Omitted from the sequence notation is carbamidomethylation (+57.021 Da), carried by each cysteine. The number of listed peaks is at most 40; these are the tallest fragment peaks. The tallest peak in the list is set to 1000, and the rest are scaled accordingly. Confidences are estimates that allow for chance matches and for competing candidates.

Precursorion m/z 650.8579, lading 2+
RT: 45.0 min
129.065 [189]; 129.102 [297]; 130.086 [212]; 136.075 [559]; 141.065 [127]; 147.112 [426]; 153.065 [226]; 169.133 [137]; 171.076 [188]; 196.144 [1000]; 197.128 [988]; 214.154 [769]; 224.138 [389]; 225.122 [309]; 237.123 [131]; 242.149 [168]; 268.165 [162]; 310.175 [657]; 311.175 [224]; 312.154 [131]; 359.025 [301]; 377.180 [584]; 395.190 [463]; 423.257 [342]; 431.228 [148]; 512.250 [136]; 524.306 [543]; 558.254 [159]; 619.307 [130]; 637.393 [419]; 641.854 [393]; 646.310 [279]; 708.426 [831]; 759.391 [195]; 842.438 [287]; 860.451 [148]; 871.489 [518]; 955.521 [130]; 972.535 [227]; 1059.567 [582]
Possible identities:
- QLSTYALTLYK (secure)
Mods: none
Elemental formula: C61H97N13O18
Theoretical neutral mass: 1299.7075 Da
Explained intensity: 58%
Annotated peaks:
129.065 [189] <none>; 129.102 [297] <y1-H2O>; 130.086 [212] <y1-NH3>; 136.075 [559] <Y immonium>; 141.065 [127] <none>; 147.112 [426] <y1>; 153.065 [226] <none>; 169.133 [137] <none>; 171.076 [188] <none>; 196.144 [1000] <none>; 197.128 [988] <none>; 214.154 [769] <a2>; 224.138 [389] <b2-H2O>; 225.122 [309] <b2-NH3>; 237.123 [131] <none>; 242.149 [168] <b2>; 268.165 [162] <none>; 310.175 [657] <y2>; 311.175 [224] <none>; 312.154 [131] <b3-NH3>; 359.025 [301] <none>; 377.180 [584] <none>; 395.190 [463] <none>; 423.257 [342] <y3>; 431.228 [148] <none>; 512.250 [136] <none>; 524.306 [543] <y4>; 558.254 [159] <none>; 619.307 [130] <none>; 637.393 [419] <y5>; 641.854 [393] <p-H2O^2>; 646.310 [279] <b6-H2O>; 708.426 [831] <y6>; 759.391 [195] <none>; 842.438 [287] <none>; 860.451 [148] <b8-H2O>; 871.489 [518] <y7>; 955.521 [130] <none>; 972.535 [227] <y8>; 1059.567 [582] <y9>

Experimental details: The sample under study is from Homo sapiens. Fragmented by HCD.